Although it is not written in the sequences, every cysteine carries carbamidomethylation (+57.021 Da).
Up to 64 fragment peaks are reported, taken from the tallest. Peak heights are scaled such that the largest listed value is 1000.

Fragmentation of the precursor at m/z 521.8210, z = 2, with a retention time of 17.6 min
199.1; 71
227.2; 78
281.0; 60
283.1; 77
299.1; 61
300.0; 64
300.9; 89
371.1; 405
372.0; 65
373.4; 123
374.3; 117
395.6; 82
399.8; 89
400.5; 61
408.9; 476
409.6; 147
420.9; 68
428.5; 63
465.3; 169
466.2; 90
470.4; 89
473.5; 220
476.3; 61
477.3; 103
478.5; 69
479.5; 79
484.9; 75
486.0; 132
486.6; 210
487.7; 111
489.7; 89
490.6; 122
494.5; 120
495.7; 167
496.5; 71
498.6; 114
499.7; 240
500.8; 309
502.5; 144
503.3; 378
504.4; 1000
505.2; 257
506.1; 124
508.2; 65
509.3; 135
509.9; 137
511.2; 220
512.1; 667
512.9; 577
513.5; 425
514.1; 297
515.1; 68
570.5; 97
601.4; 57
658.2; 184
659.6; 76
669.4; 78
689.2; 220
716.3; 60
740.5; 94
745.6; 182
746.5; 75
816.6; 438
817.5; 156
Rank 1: LLASGKVAQR, probability 99%
Mods: none | Chemical formula: C45H83N15O13 | Precursor mass error: -1.9 ppm | Matched intensity: 22% | Backbone bonds with an ion: 6 of 9 | Observed mass: 1041.627 Da
Fragment ions:
- b2, 227.2
- b8^2, 371.1
- y7^2, 373.4
- y8^2, 408.9
- y4, 473.5
- b6, 570.5
- y5, 601.4
- b7, 669.4
- b8, 740.5
- y7, 745.6
- y7 iso1, 746.5
- y8, 816.6
- y8 iso1, 817.5

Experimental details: Organism of origin: Mus musculus. Sample conditions: run type: fraction series; material: bone marrow-derived macrophage conditioned medium; medium: serum-free medium; time: 24 hours culture; extract: SDS-PAGE gel slices, in-gel trypsin digest. Digest: trypsin. The instrument was LTQ Orbitrap. Fragment masses are of low resolution, good to about 0.5 m/z.